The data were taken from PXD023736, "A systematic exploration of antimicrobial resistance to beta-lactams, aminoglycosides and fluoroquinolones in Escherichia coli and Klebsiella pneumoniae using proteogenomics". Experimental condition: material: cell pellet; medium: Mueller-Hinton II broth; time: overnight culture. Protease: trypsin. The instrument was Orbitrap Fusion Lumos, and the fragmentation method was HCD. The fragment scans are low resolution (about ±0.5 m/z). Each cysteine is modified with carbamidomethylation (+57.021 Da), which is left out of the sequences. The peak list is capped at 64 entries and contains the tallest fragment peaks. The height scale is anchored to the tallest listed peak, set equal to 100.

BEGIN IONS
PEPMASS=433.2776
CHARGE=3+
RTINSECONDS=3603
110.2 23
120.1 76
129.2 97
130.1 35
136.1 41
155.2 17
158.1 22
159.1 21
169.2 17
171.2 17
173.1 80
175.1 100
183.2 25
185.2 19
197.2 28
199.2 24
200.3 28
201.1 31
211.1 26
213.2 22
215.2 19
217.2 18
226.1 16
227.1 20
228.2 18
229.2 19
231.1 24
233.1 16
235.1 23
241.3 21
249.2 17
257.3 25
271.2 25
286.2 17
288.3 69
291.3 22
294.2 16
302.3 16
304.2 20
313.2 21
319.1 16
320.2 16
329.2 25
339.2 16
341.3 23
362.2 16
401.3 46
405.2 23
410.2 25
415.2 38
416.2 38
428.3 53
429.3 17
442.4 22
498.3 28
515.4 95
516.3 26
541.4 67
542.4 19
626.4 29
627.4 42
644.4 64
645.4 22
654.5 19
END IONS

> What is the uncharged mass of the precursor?
Computed: 1296.811 Da. Method: (m/z − 1.00728) × 3.

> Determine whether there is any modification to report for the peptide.
No, nothing to report.

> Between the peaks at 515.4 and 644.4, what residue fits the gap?
The residue matching the gap of 129.0 is glutamate (E), residue mass 129.0.

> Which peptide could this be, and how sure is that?
SLKVLLENLLR
ID confidence: 0.99

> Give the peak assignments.
y1	175.1
y2	288.3
y3	401.3
y4	515.4
y5	644.4
b2	201.1
b3	329.2
b4	428.3
b5	541.4
b6	654.5
y1-NH3	158.1
y4-NH3	498.3
b4-H2O	410.2
a2	173.1
b5^2 or y2-NH3	271.2
b4 iso1	429.3
y4 iso1	516.3
b5 iso1	542.4
y5 iso1	645.4

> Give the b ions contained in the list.
b2, b3, b4, b5 and b6.

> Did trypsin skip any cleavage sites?
Missed sites: 1, after K3.

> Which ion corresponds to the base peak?
The ion y1 gives the peak at m/z 175.1; it corresponds to the last residue (R), charge 1+.